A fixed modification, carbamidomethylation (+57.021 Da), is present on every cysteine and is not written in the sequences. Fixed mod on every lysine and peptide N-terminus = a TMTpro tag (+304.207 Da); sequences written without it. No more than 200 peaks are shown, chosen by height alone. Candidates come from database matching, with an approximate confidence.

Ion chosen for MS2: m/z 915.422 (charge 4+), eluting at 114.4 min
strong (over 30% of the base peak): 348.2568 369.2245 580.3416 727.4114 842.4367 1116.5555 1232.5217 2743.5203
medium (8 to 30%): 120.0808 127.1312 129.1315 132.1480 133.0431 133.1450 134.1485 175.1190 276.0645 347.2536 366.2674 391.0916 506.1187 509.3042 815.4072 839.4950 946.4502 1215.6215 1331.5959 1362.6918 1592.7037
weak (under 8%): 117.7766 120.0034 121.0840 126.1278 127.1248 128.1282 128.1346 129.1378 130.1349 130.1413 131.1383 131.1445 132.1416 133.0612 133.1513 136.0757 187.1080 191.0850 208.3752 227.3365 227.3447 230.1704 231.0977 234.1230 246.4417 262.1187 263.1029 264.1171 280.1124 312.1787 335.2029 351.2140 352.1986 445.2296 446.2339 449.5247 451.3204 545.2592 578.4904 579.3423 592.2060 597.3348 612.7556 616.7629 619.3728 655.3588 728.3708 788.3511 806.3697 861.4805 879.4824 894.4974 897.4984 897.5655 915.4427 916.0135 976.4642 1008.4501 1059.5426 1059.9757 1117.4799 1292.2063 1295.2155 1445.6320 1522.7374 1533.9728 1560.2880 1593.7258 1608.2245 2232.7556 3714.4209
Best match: GFAFDCDDVNFTTDNLCFVGLMSMIDPPR (very strong)
Modified residues: only the fixed ones
Molecular formula: C154[13C]7H241N37[15N]2O50S4
Theoretical neutral mass: 3657.6573 Da
Explained intensity: 67%
Backbone bonds with an ion: 18 of 28
Source protein: Sodium/potassium-transporting ATPase subunit alpha-3 (Atp1a3, P06687)
Organism: Rattus norvegicus
Observed mass: 3657.659 Da
Order taken from the database: G1-F2, C6-D8, T12-C17, I25-D26
Peak assignments: [(120.08, "imm F"), (121.08, "imm F+i"), (126.13, "reporter"), (127.12, "reporter"), (127.13, "reporter"), (128.13, "reporter"), (128.13, "reporter"), (129.13, "reporter"), (129.14, "reporter"), (130.13, "reporter"), (130.14, "reporter"), (131.14, "reporter"), (131.14, "reporter"), (132.14, "reporter"), (132.15, "reporter"), (133.04, "imm C(cam)"), (133.15, "reporter"), (133.15, "reporter"), (134.15, "reporter"), (175.12, "y1"), (234.12, "int. NF-28"), (262.12, "int. NF"), (263.10, "int. FD"), (276.06, "int. DC"), (351.21, "y3-18"), (352.20, "y3-17"), (369.22, "y3"), (391.09, "int. DCD"), (506.12, "int. DCDD"), (509.30, "b2"), (580.34, "b3"), (597.33, "y5"), (727.41, "b4"), (728.37, "y6"), (788.35, "y27(4+)"), (815.41, "y7"), (842.44, "b5"), (946.45, "y8"), (1059.54, "y9"), (1116.56, "y10"), (1215.62, "y11"), (1232.52, "b8"), (1331.60, "b9"), (1362.69, "y12"), (1445.63, "b10"), (1592.70, "b11")]

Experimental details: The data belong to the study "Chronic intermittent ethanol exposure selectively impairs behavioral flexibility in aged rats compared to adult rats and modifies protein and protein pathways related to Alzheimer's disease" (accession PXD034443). Sample organism: Rattus norvegicus. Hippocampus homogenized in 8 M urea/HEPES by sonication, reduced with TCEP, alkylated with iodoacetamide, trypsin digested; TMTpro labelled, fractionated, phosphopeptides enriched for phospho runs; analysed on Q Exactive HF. The sample: material: hippocampus; time: young adult (8 weeks old at start); tmt mix: ethanol gavage and water gavage rats; fraction: 5. Cleaved with trypsin. The instrument was Q Exactive HF.